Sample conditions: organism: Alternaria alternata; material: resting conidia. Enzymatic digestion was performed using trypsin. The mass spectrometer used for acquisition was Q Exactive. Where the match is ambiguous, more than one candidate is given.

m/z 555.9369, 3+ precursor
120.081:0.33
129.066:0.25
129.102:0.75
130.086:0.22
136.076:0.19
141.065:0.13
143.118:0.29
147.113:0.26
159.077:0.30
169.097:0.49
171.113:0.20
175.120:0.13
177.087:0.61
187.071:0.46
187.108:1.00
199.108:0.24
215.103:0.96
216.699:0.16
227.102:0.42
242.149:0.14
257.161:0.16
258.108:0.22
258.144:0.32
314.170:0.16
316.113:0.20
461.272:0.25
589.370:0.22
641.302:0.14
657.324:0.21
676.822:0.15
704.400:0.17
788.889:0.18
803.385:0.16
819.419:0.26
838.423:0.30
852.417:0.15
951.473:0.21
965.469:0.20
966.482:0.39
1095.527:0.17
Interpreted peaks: 120.081 -> imm F | 129.066 -> internal AG | 129.102 -> y1-H2O | 130.086 -> y1-NH3 | 143.118 -> internal VA-CO | 147.113 -> y1 | 159.077 -> internal GE-CO | 171.113 -> internal VA | 187.071 -> internal GE | 187.108 -> a2 | 215.103 -> b2 | 257.161 -> y2-H2O | 258.108 -> internal AGE | 258.144 -> y2-NH3 | 314.170 -> b3 | 316.113 -> internal GEE | 461.272 -> y4 | 589.370 -> y5 | 641.302 -> y11++ | 676.822 -> y12++ | 704.400 -> y6 | 819.419 -> y7 | 966.482 -> y8 | 1095.527 -> y9
Best candidate: VDVAGEEFDDKSVQK
Certainty: confident
Lower-ranked matches: none in contention
Mods: none
Chemical formula: C71H112N18O28
Monoisotopic mass: 1664.7893 Da
Precursor error: -0.3 ppm
Matched intensity: 67%
Backbone bonds with an ion: 10 of 14
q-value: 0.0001
From protein: Extracellular metalloprotease (CC77DRAFT_1040447, A0A177DM86)
Location: 322-336
Specificity: one end was not made by the enzyme
Residues whose order the peaks leave open: V1-D2, G5-E6, S12-Q14